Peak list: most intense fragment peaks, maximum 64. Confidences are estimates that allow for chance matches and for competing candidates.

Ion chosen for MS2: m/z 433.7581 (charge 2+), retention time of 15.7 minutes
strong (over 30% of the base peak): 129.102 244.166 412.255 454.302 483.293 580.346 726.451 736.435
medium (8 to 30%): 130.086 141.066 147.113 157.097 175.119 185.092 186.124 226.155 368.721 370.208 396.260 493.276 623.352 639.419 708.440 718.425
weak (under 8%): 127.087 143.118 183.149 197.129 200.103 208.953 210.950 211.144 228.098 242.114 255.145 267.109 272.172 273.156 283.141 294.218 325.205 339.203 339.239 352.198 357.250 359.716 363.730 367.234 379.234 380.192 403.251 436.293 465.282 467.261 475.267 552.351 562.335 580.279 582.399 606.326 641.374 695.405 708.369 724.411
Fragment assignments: 129.102: y1-H2O, 130.086: y1-NH3, 141.066: b1, 147.113: y1, 183.149: internal PL-CO, 186.124: internal GK, 200.103: a2, 211.144: internal PL, 226.155: y2-H2O, 228.098: b2, 244.166: y2, 255.145: internal SGK-H2O, 267.109: b3-H2O, 273.156: internal SGK, 339.239: y3-H2O, 357.250: y3, 363.730: y7^2, 370.208: internal SGKP, 396.260: internal GKPL, 436.293: y4-H2O, 454.302: y4, 582.399: y5, 606.326: b6-NH3, 623.352: b6, 639.419: y6, 708.440: y7-H2O, 726.451: y7
Leading candidate: (carb)-PSGKPLPK (0.99)
Mods: carbamylation on the N-terminus | Formula: C39H67N11O11 | Theoretical neutral mass: 865.5022 Da | Error: -0.6 ppm | Share of listed intensity explained: 60% | Neutral mass: 865.502 Da

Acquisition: The sample is from Homo sapiens. Sample conditions: clinical group: histologically normal; time: adult; material: CD4+ T cells; extract: basic reversed-phase peptide fractionation; method: basic reversed-phase fractionation, LTQ Orbitrap Elite; fraction: 24. The protease used was trypsin. The experiment used HCD for fragmentation.